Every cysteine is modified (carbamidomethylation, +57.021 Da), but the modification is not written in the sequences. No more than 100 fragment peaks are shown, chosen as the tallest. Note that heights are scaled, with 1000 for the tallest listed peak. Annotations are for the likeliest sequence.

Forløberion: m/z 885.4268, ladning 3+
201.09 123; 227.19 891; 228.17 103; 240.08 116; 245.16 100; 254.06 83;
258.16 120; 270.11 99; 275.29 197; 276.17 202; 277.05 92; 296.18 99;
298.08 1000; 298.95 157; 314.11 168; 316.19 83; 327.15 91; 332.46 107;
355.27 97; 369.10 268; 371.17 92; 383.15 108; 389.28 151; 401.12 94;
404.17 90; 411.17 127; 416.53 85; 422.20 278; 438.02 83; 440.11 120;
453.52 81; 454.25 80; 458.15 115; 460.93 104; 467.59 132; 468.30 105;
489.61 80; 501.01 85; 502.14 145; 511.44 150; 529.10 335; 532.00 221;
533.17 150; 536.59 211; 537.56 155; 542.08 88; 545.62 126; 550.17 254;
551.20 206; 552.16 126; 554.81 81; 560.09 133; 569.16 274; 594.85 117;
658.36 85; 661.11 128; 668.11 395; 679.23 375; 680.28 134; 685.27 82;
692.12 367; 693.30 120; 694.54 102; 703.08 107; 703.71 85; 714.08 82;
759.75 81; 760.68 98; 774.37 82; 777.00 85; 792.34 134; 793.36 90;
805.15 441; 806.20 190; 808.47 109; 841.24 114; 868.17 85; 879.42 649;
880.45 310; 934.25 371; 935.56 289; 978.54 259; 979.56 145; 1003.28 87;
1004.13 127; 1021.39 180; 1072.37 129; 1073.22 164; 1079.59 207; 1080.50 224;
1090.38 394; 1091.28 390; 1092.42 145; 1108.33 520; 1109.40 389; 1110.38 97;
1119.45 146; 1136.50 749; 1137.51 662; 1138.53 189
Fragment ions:
ion	m/z
b3	369.10
y3-H2O	404.17
y3	422.20
b7++	467.59
y8++	489.61
b4	529.10
y4	550.17
b9++	554.81
b11++	668.11
y5	679.23
y5 isotope	680.28
b5	692.12
b5 isotope	693.30
b13++	759.75
y6-H2O or y14++	774.37
y6	792.34
b6	805.15
b6 isotope	806.20
y7	879.42
y7 isotope	880.45
b7	934.25
y8	978.54
y8 isotope	979.56
b8-H2O	1003.28
b8	1021.39
y9	1079.59
b9	1108.33
b9 isotope	1109.40
y10	1136.50
y10 isotope	1137.51
Best match: CAHCYLESSPEALGTVSIEQFKK
Reliability: firm, 99%
Modified residues: only the fixed ones
Molecular formula: C115H180N30O38S2
Monoisotopic mass: 2653.2516 Da
Precursor error: +2.6 ppm
Share of listed intensity explained: 43%
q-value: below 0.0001
Protein match: Antilisterial bacteriocin subtilosin biosynthesis protein AlbA (albA, P71011)
Position in protein: 133-155
Organism: Bacillus subtilis
Observed mass: 2653.259 Da
Residues whose order the peaks leave open: C1-H3, P10-E11, A12-L13, F21-K23

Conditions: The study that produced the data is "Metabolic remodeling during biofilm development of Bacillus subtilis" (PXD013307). Source organism: Bacillus subtilis subsp. subtilis NCIB 3610 = ATCC 6051 = DSM 10. Conditions of this sample: strain: NCIB 3610; material: pellicle biofilm cells; time: 28 h. Digest: trypsin. Method used for fragmentation: HCD. Expect fragment mass errors of up to 0.5 m/z.